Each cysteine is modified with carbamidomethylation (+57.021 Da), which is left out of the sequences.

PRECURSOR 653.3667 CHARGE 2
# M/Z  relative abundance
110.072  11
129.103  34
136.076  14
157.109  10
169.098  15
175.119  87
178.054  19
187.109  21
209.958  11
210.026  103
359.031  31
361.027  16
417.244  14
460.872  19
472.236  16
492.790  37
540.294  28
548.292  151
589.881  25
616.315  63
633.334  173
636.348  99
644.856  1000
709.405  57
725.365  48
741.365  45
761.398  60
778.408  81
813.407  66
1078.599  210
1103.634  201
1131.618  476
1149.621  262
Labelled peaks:
mz,ion
175.119,y1 +R
417.244,y3 +LE
1078.599,y8
1149.621,y9 +A
633.334,b5
761.398,b6 +Q
1131.618,b9 +KLE
157.109,y1-H2O
616.315,b5-NH3
492.790,b8-H2O++
644.856,p-NH3++
136.076,immonium Y
What it could be:
  RAYLEQKLER: 99%
Theoretical neutral mass: 1304.7201 Da
Intensity explained: 69%
Backbone bonds with an ion: 6 of 9
Source protein: Betaine lipid synthase (BTA1, Q6DN05)
Position in protein: 234-243
Organism: Chlamydomonas reinhardtii
Neutral mass: 1304.719 Da

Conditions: This one is from Chlamydomonas reinhardtii. Recorded for this sample: material: isolated lipid droplets; treatment: nitrogen starvation; genotype: wild type. The peptides result from digestion with trypsin. The instrument used was Q Exactive HF.